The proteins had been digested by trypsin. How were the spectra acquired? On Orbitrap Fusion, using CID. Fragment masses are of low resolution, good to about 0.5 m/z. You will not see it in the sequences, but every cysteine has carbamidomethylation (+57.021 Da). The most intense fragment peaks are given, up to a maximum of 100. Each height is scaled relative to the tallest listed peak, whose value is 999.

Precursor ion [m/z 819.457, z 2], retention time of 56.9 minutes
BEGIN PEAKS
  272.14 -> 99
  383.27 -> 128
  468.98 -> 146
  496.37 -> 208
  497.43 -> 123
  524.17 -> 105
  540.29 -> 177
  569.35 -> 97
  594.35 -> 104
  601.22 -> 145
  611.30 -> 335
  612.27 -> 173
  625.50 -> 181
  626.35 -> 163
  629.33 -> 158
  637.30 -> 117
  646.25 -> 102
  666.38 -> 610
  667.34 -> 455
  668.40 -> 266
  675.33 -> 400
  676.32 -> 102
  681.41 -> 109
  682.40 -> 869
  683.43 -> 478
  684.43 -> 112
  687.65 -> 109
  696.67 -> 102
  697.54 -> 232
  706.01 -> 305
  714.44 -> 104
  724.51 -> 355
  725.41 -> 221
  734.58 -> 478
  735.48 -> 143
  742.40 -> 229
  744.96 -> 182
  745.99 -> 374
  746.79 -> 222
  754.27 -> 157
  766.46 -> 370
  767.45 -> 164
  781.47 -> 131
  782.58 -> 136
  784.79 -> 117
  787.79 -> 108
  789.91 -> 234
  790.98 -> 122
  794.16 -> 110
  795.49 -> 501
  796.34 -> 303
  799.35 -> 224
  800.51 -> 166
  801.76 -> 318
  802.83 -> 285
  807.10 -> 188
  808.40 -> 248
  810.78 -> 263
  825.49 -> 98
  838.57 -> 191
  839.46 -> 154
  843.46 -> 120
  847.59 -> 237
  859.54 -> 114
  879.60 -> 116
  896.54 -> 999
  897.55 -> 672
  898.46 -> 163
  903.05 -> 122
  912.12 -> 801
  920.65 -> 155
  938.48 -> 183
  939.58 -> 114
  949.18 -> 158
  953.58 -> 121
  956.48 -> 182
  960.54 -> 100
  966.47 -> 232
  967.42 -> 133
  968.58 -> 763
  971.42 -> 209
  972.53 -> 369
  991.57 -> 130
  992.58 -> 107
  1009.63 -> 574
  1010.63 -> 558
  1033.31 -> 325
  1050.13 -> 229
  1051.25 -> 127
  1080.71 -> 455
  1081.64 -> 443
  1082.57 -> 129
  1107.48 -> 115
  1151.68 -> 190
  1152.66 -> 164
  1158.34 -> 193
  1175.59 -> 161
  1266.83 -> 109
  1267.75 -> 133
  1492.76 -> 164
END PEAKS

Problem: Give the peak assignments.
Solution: 383.27 -> y3+; 496.37 -> y4+; 540.29 -> b7-H2O+; 611.30 -> b8-H2O+; 612.27 -> b8-H2O+ iso1; 629.33 -> b8+; 682.40 -> y6+; 683.43 -> y6+ iso1; 706.01 -> y14++; 734.58 -> y15++; 742.40 -> b9+; 795.49 -> y7+; 796.34 -> y7+ iso1; 825.49 -> b10-H2O+; 843.46 -> b10+; 896.54 -> y8+; 897.55 -> y8+ iso1; 938.48 -> b11-H2O+; 939.58 -> b11-H2O+ iso1; 956.48 -> b11+; 991.57 -> y9-H2O+; 1009.63 -> y9+; 1080.71 -> y10+; 1151.68 -> y11+; 1152.66 -> y11+ iso1; 1266.83 -> y12+

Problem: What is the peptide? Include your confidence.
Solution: GLGGSDAALTLGELHVK, confident, 99%

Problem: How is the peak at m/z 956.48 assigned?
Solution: The annotation at m/z 956.48 is b11+, which stands for the first 11 residues (GLGGSDAALTL), charge 1+.

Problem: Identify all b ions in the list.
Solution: b8, b9, b10 and b11.

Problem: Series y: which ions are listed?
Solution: y3, y4, y6, y7, y8, y9, y10, y11, y12, y14 and y15.